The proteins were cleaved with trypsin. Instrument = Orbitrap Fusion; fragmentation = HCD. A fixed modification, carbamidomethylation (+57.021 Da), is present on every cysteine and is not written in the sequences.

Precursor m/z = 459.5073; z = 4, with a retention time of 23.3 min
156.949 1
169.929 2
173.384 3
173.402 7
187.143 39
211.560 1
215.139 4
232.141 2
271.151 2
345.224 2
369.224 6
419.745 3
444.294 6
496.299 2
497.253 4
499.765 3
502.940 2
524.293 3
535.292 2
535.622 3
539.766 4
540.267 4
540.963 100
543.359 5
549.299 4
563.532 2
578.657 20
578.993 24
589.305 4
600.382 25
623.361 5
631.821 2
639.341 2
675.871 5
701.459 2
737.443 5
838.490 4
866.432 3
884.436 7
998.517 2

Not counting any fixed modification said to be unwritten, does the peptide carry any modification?
Nope.

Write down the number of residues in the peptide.
Length: 17 residues.

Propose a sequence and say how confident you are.
TINRPGVVCTHGVVLGR
Probability correct: 99%

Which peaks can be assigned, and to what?
- y15+++, 540.963
- a2, 187.143
- y6, 600.382
- y16+++ isotope, 578.993
- y16+++, 578.657
- y7++, 369.224
- y4, 444.294
- y13++, 675.871
- y5, 543.359
- y7, 737.443
- b2, 215.139
- y8, 838.490
- y10++, 549.299
- b15+++ isotope, 535.622
- y9++, 499.765
- y8++, 419.745
- b15+++, 535.292
- y9, 998.517
- y14+++, 502.940
- y2, 232.141
- internal NR, 271.151
- y3, 345.224

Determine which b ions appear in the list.
b2 and b15.

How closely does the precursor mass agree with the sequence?
Referenced to the computed m/z of 459.5072, the error is +0.3 ppm.

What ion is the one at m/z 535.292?
m/z: 535.292 | Ion: b15+++ | Description: the first 15 residues (TINRPGVVCTHGVVL), charge 3+